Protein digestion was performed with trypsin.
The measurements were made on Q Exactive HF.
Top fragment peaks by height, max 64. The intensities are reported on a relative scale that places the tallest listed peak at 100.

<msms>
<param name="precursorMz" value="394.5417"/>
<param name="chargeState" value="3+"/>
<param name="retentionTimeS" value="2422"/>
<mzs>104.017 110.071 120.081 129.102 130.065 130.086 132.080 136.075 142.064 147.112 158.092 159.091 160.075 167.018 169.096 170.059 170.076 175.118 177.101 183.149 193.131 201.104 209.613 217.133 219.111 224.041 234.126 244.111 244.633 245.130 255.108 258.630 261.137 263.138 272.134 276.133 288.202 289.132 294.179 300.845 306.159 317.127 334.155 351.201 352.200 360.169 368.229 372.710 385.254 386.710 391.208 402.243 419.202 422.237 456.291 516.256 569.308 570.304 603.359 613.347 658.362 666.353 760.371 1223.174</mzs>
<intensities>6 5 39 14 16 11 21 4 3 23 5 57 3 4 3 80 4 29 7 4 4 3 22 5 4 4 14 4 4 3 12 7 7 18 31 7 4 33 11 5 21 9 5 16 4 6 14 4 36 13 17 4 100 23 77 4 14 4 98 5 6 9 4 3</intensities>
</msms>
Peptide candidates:
#1 DRFPPFAGFK (99%)
Calculated monoisotopic mass: 1180.6029 Da
Precursor error: +0.3 ppm
Matched intensity: 33%
Backbone bonds with an ion: 8 of 9
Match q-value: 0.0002
Residues the ladder does not order: D1-R2
Fragment matches: {"immonium F": 120.081, "y1-H2O": 129.102, "y1-NH3": 130.086, "y1": 147.112, "b2-NH3": 255.108, "b4(2+)": 258.630, "b2": 272.134, "int. FAG": 276.133, "y2": 294.179, "y3": 351.201, "a3": 391.208, "b3": 419.202, "y4": 422.237, "b4": 516.256, "y5": 569.308, "y6": 666.353, "b6": 760.371}